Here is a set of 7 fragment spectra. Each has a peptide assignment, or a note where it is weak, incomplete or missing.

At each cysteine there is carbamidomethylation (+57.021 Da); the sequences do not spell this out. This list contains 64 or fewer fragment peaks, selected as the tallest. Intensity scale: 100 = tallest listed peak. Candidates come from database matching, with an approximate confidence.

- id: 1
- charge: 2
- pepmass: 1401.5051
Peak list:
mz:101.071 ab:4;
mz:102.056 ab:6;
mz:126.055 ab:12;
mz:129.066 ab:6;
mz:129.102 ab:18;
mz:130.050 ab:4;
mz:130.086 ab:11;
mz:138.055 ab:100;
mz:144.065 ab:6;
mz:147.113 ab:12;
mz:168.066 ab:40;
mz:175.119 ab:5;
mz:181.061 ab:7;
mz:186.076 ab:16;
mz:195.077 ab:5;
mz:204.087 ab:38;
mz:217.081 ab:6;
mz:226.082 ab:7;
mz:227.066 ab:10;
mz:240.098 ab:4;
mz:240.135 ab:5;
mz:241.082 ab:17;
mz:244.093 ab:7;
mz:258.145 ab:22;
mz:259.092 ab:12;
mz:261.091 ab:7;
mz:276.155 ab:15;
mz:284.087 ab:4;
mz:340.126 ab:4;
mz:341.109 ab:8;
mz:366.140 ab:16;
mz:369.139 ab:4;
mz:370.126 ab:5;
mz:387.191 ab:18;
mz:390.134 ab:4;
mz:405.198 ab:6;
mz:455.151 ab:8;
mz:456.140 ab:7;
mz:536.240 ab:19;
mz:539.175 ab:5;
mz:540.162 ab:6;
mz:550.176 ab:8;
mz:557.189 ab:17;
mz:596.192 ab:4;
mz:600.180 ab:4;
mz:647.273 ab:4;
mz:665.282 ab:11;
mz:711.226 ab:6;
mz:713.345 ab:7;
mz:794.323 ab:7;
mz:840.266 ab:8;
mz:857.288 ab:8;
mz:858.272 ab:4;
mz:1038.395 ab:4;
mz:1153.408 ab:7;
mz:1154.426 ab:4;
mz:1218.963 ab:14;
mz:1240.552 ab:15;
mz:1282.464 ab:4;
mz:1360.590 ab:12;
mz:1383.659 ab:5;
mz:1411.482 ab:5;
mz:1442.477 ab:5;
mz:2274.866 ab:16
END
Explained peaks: [(147.11, "y1 +K"), (276.16, "y2 +E"), (405.20, "y3 +E"), (536.24, "y4 +M"), (665.28, "y5 +E"), (794.32, "y6 +E"), (1038.40, "y8 +DE"), (1282.46, "y10 +ED"), (244.09, "b2 +QD"), (129.10, "y1-H2O"), (130.09, "y1-NH3"), (258.15, "y2-H2O"), (387.19, "y3-H2O"), (647.27, "y5-H2O"), (226.08, "b2-H2O"), (227.07, "b2-NH3"), (340.13, "b3-H2O"), (341.11, "b3-NH3"), (455.15, "b4-H2O"), (456.14, "b4-NH3"), (557.19, "b5-NH3"), (857.29, "b8-NH3"), (101.07, "a1"), (390.13, "EEM internal"), (102.06, "immonium E")]
Best hit: QDNDTGNEEQEEEEDDEEEMEEK with an M+2 precursor
Est. probability: 75%
Lower-ranked matches: QDNDTGN(deam)EEQEEEEDDEEEMEEK with an M+1 precursor - 20%
The 1 Da shift has two readings: isotope or deamidation.
Source protein: Probable ATP-dependent RNA helicase DDX10 (DDX10, Q13206)
Precursor neutral mass: 2800.996 Da (M+2 peak)

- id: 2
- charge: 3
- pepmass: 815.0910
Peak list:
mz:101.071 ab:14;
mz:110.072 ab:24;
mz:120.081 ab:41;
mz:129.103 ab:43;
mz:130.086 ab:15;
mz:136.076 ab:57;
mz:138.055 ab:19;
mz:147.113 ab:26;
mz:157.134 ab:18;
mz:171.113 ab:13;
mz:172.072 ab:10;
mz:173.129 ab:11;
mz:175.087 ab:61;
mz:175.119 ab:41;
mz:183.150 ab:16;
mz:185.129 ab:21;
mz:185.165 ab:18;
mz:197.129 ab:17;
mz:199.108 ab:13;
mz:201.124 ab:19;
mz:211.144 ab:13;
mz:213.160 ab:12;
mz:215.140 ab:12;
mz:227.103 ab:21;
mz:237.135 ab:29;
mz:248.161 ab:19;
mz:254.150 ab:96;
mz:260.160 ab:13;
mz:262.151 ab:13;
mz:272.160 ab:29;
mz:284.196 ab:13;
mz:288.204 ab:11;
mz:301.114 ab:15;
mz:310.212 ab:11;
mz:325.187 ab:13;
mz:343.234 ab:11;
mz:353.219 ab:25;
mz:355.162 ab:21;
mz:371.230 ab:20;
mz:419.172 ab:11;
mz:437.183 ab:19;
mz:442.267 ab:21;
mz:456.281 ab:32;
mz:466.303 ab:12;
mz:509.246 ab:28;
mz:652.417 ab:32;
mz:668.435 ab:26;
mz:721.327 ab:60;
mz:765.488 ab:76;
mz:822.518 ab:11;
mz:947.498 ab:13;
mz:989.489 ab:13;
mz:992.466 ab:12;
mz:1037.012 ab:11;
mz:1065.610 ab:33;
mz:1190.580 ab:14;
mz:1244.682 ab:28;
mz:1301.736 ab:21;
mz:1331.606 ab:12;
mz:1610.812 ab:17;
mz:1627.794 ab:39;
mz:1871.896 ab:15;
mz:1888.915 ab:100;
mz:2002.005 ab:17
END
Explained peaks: [(147.11, "y1 +K"), (248.16, "y2 +T"), (668.44, "y6"), (765.49, "y7 +P"), (1888.92, "y17"), (2002.01, "y18 +L"), (272.16, "b3 +ASL"), (371.23, "b4 +V"), (442.27, "b5 +A"), (129.10, "y1-H2O"), (130.09, "y1-NH3"), (343.23, "y3-H2O"), (1871.90, "y17-NH3"), (254.15, "b3-H2O"), (353.22, "b4-H2O"), (284.20, "LVA internal"), (355.16, "PEQ internal"), (101.07, "immonium Q")]
Best hit: ASLVALPEQTASEEETPPPLLTK with a sodium ion in place of a proton (+21.982 Da) (unlocalised)
Est. probability: 40%
Precursor neutral mass: 2442.251 Da

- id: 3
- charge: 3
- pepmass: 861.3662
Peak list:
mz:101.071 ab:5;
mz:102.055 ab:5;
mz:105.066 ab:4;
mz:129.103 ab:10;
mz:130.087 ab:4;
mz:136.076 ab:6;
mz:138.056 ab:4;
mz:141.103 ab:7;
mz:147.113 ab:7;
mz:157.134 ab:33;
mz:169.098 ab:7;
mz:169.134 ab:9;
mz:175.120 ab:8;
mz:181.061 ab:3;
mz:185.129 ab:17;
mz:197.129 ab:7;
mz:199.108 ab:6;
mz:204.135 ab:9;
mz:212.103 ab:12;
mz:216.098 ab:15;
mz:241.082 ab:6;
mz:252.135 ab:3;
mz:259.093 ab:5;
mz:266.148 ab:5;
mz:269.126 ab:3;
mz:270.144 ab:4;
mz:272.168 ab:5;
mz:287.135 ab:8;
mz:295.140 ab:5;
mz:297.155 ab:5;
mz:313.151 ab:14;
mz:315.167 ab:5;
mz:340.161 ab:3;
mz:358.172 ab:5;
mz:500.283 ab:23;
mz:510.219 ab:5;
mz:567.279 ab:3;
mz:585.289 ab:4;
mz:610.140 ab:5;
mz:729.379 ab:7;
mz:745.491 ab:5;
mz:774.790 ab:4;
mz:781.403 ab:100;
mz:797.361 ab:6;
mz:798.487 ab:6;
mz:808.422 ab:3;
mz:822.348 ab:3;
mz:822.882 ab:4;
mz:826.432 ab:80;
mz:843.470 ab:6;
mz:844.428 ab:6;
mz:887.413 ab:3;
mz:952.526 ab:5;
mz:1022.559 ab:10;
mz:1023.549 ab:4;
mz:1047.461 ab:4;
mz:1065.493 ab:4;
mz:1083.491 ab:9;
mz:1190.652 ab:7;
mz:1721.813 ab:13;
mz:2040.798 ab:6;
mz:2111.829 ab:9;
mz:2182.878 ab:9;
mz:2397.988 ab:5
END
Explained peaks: [(147.11, "y1 +K"), (204.14, "y2 +G"), (500.28, "y5 +PAQ"), (315.17, "y6^2+ +E"), (887.41, "y8 +EE"), (2040.80, "y17"), (2111.83, "y18 +A"), (2182.88, "y19 +A"), (2397.99, "y21 +SQ"), (185.13, "b2 +AL"), (129.10, "y1-H2O"), (130.09, "y1-NH3"), (157.13, "a2"), (269.13, "SQA-H2O internal"), (287.14, "SQA internal"), (297.16, "PAQ internal"), (358.17, "SQAA internal"), (101.07, "immonium Q"), (102.06, "immonium E")]
Best hit: ALSQAAVEEEEEEEEEEEPAQGK and a sodium ion in place of a proton (+21.982 Da), position not fixed by the fragments
Est. probability: 40%
Precursor neutral mass: 2581.077 Da

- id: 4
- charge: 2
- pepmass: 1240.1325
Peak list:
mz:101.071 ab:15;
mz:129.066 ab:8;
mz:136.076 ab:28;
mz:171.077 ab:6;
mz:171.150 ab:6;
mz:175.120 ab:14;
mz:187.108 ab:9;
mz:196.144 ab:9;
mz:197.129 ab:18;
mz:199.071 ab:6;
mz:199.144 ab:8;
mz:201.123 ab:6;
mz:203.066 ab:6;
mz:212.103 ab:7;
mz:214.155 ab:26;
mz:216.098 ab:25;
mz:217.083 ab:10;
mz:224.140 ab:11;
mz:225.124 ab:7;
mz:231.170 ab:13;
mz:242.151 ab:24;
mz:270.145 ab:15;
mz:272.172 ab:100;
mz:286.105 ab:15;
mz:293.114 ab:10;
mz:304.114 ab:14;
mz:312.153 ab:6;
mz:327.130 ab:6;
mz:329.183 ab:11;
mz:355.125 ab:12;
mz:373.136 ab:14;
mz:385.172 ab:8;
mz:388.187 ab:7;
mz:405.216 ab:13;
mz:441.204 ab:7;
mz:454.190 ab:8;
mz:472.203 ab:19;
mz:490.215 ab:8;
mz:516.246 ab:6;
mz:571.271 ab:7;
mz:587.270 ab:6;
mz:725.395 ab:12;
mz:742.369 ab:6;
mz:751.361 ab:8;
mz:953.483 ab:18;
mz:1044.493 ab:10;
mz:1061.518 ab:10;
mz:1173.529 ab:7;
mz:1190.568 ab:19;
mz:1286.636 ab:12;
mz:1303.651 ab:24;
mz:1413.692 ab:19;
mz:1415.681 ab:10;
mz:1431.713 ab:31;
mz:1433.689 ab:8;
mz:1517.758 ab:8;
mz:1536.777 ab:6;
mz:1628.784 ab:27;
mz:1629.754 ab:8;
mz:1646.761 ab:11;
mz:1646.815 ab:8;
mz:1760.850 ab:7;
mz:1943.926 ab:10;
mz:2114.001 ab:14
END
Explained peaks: [(231.17, "y2 +VL"), (242.15, "b2 +QL"), (405.22, "b3 +Y"), (1061.52, "b8"), (1190.57, "b9 +E"), (1303.65, "b10 +L"), (1431.71, "b11 +Q"), (1646.82, "b13 +SQ"), (224.14, "b2-H2O"), (225.12, "b2-NH3"), (388.19, "b3-NH3"), (516.25, "b4-H2O"), (1044.49, "b8-NH3"), (1173.53, "b9-NH3"), (1286.64, "b10-NH3"), (1413.69, "b11-H2O"), (751.36, "b12-NH3^2+"), (1628.78, "b13-H2O"), (1629.75, "b13-NH3"), (1943.93, "b16-H2O"), (101.07, "a1"), (214.16, "a2"), (171.15, "VV-CO internal"), (187.11, "SV internal"), (199.07, "DT-H2O internal"), (199.14, "VV internal"), (201.12, "IS internal"), (203.07, "SD internal"), (216.10, "QS internal"), (217.08, "DT internal"), (286.11, "SDT-H2O internal"), (293.11, "YE internal"), (304.11, "SDT internal"), (329.18, "LQS internal"), (136.08, "immonium Y")]
Best hit: QLYEEEIRELQSQISDTSVVL
Est. probability: 90%
Cleavages seen: 8 of 20
Source protein: Keratin, type II cytoskeletal 8 (KRT8, P05787)
Precursor neutral mass: 2478.250 Da
Cleavage: one end was not made by the enzyme
Order taken from the database: Q1-L2, E4-R8, S12-Q13, I14-V19, V20-L21

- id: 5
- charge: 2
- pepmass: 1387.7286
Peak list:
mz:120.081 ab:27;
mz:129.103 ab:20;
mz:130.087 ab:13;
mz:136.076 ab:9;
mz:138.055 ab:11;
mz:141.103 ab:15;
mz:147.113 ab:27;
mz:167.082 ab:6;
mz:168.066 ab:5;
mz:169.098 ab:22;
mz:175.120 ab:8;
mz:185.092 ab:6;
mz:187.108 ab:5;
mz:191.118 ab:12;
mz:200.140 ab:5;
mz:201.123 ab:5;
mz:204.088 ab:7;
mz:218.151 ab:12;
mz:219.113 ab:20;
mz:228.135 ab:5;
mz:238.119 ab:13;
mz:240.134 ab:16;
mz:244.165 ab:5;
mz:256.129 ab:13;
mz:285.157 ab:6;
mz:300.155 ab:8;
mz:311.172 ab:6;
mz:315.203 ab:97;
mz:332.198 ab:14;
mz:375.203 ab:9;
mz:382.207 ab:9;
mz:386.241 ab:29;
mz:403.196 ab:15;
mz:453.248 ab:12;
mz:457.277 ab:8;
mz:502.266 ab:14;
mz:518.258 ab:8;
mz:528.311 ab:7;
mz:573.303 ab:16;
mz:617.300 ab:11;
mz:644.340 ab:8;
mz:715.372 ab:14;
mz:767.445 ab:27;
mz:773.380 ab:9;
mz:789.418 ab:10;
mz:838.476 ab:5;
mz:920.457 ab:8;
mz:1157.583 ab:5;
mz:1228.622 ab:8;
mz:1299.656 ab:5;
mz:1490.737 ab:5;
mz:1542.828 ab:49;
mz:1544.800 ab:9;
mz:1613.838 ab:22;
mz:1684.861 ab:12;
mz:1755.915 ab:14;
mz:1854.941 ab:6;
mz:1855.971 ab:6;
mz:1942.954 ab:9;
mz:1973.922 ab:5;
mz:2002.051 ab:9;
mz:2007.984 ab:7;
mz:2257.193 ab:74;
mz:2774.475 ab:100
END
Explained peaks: no ion series assigned
Best hit: unidentified
Precursor neutral mass: 2773.443 Da

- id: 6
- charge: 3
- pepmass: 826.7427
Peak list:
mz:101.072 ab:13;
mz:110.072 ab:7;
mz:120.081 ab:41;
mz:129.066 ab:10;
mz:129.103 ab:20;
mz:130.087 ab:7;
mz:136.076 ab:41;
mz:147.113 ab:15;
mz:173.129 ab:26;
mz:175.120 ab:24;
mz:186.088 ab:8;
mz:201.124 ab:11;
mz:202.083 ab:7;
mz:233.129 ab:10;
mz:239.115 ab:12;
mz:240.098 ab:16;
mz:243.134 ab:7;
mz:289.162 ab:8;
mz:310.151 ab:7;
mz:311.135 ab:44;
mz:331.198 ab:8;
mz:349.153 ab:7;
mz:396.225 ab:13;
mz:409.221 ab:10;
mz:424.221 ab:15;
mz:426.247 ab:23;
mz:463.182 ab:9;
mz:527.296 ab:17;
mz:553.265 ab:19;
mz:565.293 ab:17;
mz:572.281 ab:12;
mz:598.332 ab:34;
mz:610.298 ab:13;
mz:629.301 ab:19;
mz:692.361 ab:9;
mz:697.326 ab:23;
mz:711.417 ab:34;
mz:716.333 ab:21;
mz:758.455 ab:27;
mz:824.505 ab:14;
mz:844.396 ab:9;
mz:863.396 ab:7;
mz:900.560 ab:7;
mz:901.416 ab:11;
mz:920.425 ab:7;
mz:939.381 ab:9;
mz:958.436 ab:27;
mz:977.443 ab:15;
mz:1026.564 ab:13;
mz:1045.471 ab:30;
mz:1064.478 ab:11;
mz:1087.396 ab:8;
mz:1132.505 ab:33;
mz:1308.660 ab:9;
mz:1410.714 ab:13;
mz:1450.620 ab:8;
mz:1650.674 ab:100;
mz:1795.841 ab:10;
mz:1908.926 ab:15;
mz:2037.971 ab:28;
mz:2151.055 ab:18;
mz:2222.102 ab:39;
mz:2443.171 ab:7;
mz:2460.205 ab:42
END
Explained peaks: [(175.12, "y1 +R"), (426.25, "y4 +PGP"), (527.30, "y5 +T"), (598.33, "y6 +A"), (711.42, "y7 +I"), (824.51, "y8 +I"), (1026.56, "y10 +SD"), (1795.84, "y16"), (1908.93, "y17 +L"), (2037.97, "y18 +E"), (2151.06, "y19 +I"), (2222.10, "y20 +A"), (409.22, "y4-NH3"), (239.12, "b2-H2O"), (240.10, "b2-NH3"), (310.15, "b3-H2O"), (311.14, "b3-NH3"), (424.22, "b4-NH3"), (553.27, "b5-NH3"), (101.07, "a1"), (463.18, "PYSD internal"), (136.08, "immonium Y")]
Best hit: QQAIELTQEEPYSDIIATPGPR + a sodium ion in place of a proton (+21.982 Da) (site open)
Est. probability: 90%
Source protein: Double-strand-break repair protein rad21 homolog (RAD21, O60216)
Precursor neutral mass: 2477.206 Da

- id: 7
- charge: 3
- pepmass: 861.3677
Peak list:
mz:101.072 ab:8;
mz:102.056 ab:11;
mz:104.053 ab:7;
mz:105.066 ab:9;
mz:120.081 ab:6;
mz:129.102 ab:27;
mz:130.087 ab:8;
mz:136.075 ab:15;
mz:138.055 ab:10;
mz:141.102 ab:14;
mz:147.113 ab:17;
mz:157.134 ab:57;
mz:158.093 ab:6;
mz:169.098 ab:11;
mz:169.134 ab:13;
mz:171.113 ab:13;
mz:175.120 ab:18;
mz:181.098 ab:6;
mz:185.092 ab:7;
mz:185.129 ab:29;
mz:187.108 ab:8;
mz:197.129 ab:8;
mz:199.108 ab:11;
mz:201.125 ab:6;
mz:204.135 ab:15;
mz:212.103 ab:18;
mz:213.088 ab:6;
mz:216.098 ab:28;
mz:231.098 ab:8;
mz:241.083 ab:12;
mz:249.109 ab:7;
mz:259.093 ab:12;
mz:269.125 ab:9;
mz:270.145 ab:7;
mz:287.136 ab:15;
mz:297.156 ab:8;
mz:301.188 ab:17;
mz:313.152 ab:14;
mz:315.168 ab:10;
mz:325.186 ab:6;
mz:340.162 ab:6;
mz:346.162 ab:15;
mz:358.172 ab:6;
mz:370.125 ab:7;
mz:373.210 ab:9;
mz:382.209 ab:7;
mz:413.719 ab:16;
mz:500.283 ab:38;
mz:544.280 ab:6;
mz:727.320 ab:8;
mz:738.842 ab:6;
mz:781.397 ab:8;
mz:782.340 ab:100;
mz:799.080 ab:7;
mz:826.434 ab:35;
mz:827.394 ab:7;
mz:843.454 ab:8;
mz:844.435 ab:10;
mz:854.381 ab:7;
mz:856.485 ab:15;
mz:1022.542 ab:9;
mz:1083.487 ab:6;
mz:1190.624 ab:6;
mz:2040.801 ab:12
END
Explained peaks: [(147.11, "y1 +K"), (204.14, "y2 +G"), (500.28, "y5 +PAQ"), (315.17, "y6^2+ +E"), (2040.80, "y17"), (185.13, "b2 +AL"), (129.10, "y1-H2O"), (130.09, "y1-NH3"), (187.11, "y2-NH3"), (382.21, "b4-H2O"), (157.13, "a2"), (269.13, "SQA-H2O internal"), (287.14, "SQA internal"), (297.16, "PAQ internal"), (358.17, "SQAA internal"), (101.07, "immonium Q"), (102.06, "immonium E")]
Best hit: ALSQAAVEEEEEEEEEEEPAQGK plus a sodium ion in place of a proton (+21.982 Da), site not determined
Est. probability: 40%
Precursor neutral mass: 2581.081 Da

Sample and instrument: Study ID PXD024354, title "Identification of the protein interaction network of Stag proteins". organism=Homo sapiens. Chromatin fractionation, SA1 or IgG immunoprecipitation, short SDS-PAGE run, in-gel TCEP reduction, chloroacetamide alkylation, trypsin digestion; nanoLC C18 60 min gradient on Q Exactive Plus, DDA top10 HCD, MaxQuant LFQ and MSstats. The digesting enzyme was trypsin. These are deconvoluted peaks, so an ion of higher charge, the precursor included, can appear at its 1+ m/z.